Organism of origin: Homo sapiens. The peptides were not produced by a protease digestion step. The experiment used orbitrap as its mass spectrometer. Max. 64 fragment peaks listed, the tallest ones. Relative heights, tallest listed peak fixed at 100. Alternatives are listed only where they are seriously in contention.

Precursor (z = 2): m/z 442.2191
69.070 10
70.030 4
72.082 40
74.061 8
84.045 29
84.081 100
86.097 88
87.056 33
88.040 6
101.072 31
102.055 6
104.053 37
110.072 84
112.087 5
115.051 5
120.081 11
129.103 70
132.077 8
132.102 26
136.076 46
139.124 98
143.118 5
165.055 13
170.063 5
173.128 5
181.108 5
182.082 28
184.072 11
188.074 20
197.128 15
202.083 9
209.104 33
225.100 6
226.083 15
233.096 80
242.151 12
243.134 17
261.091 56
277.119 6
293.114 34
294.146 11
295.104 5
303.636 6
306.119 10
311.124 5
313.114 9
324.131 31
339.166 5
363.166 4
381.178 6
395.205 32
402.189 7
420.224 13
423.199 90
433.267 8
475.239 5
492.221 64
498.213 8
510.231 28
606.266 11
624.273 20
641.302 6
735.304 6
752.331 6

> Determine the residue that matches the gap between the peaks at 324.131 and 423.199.
The distance between the peaks is 99.068, which fits the residue mass of valine (V), 99.068.

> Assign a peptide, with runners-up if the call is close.
HADVSNQL
Estimated probability: 99%
Could also be: none in contention

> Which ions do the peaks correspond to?
132.102 (y(1)); 209.104 (b(2)); 324.131 (b(3)); 423.199 (b(4)); 510.231 (b(5)); 624.273 (b(6)); 752.331 (b(7)); 242.151 (y(2)-H2O); 243.134 (y(2)-NH3); 306.119 (b(3)-H2O); 492.221 (b(5)-H2O); 606.266 (b(6)-H2O); 303.636 (b(6)-H2O++); 735.304 (b(7)-NH3); 181.108 (a(2)); 395.205 (a(4)); 72.082 (imm(V)); 84.045 (imm(Q-NH3)); 86.097 (imm(L/I)); 87.056 (imm(N)); 88.040 (imm(D)); 101.072 (imm(Q)); 110.072 (imm(H))

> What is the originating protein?
V-type proton ATPase subunit B, brain isoform (ATP6V1B2, P21281), residues 415 to 422.

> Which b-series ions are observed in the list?
b2, b3, b4, b5, b6 and b7.

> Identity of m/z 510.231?
m/z 510.231: b(5), the first 5 residues (HADVS), charge 1+.